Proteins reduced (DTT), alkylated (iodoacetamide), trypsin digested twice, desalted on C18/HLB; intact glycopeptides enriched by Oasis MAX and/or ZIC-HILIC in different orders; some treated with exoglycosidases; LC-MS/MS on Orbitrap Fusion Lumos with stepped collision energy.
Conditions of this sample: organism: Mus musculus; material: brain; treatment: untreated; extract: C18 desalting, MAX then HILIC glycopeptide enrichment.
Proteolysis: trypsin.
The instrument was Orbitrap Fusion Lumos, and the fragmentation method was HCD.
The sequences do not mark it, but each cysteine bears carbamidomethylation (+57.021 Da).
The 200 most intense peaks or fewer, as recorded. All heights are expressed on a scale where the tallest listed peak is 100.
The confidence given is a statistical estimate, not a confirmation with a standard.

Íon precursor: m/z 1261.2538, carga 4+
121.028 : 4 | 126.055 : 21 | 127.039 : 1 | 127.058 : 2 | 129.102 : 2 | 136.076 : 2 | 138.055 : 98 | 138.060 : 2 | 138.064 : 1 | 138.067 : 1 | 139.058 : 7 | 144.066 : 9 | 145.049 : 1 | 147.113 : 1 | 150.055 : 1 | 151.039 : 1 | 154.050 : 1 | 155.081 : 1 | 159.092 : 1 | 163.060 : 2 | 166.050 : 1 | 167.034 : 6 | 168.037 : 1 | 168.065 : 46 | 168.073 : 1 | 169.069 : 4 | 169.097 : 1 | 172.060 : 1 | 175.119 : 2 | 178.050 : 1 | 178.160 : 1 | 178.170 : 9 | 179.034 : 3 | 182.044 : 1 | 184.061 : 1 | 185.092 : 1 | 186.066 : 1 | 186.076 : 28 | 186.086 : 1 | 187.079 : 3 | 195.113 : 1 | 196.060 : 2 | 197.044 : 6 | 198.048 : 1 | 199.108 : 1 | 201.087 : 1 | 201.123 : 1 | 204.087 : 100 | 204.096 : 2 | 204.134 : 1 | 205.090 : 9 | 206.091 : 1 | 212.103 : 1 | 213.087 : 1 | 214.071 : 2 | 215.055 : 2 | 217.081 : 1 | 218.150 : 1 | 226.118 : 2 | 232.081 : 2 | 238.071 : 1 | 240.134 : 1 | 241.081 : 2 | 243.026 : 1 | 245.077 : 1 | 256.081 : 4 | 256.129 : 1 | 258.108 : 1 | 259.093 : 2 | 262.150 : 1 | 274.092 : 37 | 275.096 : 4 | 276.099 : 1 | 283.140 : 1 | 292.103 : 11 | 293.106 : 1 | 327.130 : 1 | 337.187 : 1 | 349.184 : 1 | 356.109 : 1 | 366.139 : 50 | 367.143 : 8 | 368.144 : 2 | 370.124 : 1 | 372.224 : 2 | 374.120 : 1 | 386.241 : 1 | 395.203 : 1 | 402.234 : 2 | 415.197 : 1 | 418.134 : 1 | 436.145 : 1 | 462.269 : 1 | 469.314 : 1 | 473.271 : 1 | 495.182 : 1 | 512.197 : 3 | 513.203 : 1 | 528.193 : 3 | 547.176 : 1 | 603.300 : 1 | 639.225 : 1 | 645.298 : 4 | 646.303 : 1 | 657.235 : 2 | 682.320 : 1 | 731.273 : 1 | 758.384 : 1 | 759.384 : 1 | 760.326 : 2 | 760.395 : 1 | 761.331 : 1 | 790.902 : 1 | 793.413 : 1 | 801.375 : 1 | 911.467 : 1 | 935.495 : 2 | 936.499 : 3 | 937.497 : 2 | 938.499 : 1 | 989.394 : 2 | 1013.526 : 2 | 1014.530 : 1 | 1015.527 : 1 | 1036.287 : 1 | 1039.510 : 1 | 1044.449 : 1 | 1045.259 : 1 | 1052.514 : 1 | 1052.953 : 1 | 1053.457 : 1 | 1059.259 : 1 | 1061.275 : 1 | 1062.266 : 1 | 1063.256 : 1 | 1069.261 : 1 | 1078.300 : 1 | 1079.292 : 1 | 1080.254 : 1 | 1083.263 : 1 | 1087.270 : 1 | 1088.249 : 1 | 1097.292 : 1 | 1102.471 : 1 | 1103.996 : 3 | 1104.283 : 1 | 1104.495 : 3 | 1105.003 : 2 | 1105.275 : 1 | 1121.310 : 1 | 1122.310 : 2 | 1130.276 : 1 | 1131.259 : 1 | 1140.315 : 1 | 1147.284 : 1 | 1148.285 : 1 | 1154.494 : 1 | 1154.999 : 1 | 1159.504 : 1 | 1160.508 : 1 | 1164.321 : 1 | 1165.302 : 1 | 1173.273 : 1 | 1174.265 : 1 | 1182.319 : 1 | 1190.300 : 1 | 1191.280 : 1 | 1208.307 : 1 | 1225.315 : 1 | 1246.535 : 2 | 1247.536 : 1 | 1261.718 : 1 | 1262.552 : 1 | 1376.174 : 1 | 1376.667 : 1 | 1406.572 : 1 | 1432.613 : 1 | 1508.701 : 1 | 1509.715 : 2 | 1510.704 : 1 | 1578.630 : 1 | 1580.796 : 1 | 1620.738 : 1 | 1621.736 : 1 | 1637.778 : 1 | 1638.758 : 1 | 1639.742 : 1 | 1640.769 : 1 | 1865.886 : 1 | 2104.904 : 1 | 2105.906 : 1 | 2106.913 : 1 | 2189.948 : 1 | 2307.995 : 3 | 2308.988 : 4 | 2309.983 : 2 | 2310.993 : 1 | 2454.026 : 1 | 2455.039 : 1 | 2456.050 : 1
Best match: LDWLGNCSGLNDDSYGYR carrying about 2936 Da of N-glycan of unsettled composition, taking the precursor as the M+1 isotope peak (highly likely, 90%)
Interpreted peaks:
- y1, 175.119
- y5, 645.298
- y6, 760.326
- y8, 989.394
- y10, 1159.504
- y11, 1246.535
- ox HexNAc fragment, 138.055
- ox HexNAc fragment, 144.066
- ox HexNAc-2H2O, 168.065
- ox HexNAc-H2O, 186.076
- ox HexNAc, 204.087
- ox NeuAc-H2O, 274.092
- ox NeuAc, 292.103
- ox HexHexNAc, 366.139
- ox HexHexNAcFuc, 512.197
- ox Hex2HexNAc, 528.193
- ox HexHexNAcNeuAc, 657.235
- Y1++, 1154.494
- Y0, 2104.904
- Y1, 2307.995
- int(DWL), 415.197
- imm Y, 136.076
- imm W, 159.092
- ox HexNAc-2H2O isotope, 169.069
- ox HexNAc-H2O isotope, 187.079
- ox HexNAc isotope, 205.090
- ox HexNAc 2nd isotope, 206.091
- ox NeuAc-H2O isotope, 275.096
- ox NeuAc-H2O 2nd isotope, 276.099
- ox NeuAc isotope, 293.106
- ox HexHexNAc isotope, 367.143
- ox HexHexNAc 2nd isotope, 368.144
- ox HexHexNAcFuc isotope, 513.203
- y5 isotope, 646.303
- y6 isotope, 761.331
- Y1++ isotope, 1154.999
- y10 isotope, 1160.508
- y11 isotope, 1247.536
- Y0 isotope, 2105.906
- Y0 2nd isotope, 2106.913
- Y1 isotope, 2308.988
- Y1 2nd isotope, 2309.983
- Y1 3rd isotope, 2310.993